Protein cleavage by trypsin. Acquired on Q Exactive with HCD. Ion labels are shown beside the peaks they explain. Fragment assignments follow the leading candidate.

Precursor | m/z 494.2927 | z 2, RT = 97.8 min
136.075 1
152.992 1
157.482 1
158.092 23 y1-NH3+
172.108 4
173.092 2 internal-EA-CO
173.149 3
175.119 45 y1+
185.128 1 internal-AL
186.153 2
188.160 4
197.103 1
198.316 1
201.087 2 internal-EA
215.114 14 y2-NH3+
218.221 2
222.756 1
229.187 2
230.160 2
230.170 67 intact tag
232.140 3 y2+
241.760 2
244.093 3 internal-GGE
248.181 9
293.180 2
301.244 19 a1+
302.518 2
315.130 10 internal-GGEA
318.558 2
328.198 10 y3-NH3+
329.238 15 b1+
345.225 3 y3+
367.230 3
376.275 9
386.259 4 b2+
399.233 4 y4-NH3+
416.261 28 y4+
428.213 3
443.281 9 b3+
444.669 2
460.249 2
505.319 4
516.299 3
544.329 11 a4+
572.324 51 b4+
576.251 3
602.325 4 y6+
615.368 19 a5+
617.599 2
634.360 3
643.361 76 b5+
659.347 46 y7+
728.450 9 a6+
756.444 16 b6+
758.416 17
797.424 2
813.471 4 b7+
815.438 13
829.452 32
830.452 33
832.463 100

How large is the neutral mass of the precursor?
986.571 Da = 2 × (m/z − 1.00728).

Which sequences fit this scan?
[+229.1629]-VGGEALGR [0.99]

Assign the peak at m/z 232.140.
mz=232.140; ion=y2+; description=the last 2 residues (GR), charge 1+